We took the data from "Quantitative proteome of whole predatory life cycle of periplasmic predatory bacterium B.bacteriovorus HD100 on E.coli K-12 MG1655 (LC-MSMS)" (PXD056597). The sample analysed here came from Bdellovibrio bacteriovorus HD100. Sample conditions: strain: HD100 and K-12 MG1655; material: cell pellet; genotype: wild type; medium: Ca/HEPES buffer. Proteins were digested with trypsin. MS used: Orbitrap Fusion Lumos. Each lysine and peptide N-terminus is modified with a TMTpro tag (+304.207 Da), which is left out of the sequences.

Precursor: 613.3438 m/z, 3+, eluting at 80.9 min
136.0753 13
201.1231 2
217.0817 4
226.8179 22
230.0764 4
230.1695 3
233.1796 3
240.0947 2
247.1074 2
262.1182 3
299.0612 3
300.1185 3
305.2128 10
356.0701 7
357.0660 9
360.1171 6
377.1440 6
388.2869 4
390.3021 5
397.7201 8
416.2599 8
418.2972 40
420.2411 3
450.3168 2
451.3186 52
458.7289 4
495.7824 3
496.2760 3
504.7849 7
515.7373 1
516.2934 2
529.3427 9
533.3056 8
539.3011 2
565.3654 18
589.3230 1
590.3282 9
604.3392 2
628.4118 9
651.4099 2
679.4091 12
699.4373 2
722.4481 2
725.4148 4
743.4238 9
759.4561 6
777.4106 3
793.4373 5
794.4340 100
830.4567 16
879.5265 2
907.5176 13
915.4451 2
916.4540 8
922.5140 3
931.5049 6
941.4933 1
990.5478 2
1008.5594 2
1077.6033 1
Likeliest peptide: IFNDLTSEYK
ID confidence: confident, 99%
Error: -1.2 ppm
Explained intensity: 64%
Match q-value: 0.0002
Protein match: Succinate-semialdehyde dehydrogenase (NADP+) (gabD, Q6MLS9)
Order not fixed by the main ion series: E8-Y9
Peak identities:
  451.3186 y1
  743.4238 y3
  830.4567 y4
  931.5049 y5
  418.2972 b1
  565.3654 b2
  679.4091 b3
  794.4340 b4
  907.5176 b5
  1008.5594 b6
  725.4148 y3-18
  777.4106 b4-17
  990.5478 b6-18
  390.3021 a1
  651.4099 a3
  879.5265 a5
  217.0817 int(SE)
  230.0764 int(ND)
  262.1182 int(FN)
  377.1440 int(FND)
  136.0753 imm(Y)
  305.2128 cleaved tag